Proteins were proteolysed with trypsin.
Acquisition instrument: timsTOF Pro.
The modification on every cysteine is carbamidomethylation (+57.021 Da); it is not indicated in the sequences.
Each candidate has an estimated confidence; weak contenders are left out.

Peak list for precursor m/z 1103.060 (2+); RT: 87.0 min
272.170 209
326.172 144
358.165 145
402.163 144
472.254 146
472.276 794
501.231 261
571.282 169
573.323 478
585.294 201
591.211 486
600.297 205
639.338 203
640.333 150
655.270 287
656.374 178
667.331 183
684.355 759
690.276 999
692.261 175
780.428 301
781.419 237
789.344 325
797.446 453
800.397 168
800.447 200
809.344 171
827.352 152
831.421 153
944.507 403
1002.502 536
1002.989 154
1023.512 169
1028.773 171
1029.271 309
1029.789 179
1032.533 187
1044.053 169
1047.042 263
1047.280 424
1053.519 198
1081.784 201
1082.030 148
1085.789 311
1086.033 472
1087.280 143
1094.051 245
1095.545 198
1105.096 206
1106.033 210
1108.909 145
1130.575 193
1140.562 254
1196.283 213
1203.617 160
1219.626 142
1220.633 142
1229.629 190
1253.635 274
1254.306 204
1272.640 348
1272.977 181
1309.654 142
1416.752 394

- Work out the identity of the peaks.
  y4 at 472.276, y5 +T at 573.323, y8 +GGL at 800.447, y10 +SD at 1002.502, y11 +Q at 1130.575, b3 +LDE at 358.165, b5 +LN at 585.294, b6 +V at 684.355, b7 +L at 797.446, b8 +F at 944.507, b10 +MQ at 1203.617, b6-NH3 at 667.331, b7-NH3 at 780.428, b11-H2O at 1272.640, p-H2O^2 at 1094.051, internal PVE at 326.172

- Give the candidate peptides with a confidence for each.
  LDELNVLFMQSDGGLTPVEK
How sure: almost certain, 99%

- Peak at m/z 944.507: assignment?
  The peak at m/z 944.507 is assigned to b8, which represents the first 8 residues (LDELNVLF), charge 1+.

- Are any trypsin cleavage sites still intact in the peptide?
  Missed cleavages: none.

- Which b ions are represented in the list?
  b3, b5, b6, b7, b8 and b10.

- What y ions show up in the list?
  y4, y5, y8, y10 and y11.